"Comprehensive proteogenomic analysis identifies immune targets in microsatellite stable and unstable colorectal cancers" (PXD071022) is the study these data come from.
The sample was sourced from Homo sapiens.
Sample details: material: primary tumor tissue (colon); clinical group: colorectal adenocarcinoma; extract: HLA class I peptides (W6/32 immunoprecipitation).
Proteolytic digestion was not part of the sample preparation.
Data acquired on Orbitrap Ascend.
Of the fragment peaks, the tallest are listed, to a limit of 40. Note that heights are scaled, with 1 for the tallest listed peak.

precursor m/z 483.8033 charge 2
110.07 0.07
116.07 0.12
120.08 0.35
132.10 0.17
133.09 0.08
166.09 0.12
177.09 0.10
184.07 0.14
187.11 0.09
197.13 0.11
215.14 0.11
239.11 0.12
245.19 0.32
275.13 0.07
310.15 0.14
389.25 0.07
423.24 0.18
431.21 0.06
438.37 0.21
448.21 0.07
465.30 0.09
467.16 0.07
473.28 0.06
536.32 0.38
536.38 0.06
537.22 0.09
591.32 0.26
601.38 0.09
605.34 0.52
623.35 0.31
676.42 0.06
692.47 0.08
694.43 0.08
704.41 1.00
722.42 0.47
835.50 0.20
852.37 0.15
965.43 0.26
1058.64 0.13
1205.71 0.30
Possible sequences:
  THALLSVLL | 99%
Chemical formula: C45H79N11O12; Calculated mass: 965.5910 Da; Error: +1.1 ppm; Explained intensity: 55%; Bonds covered: 7 of 8; Protein: Ubiquitin carboxyl-terminal hydrolase BAP1 (BAP1, Q92560); Protein's organism: Homo sapiens
Matched peaks: 704.41 is b7-18; 605.34 is b6-18; 722.42 is b7; 536.32 is b5; 245.19 is y2; 623.35 is b6; 835.50 is b8; 423.24 is b4; 132.10 is y1; 310.15 is b3; 239.11 is b2; 187.11 is int SV; 694.43 is a7; 110.07 is H immonium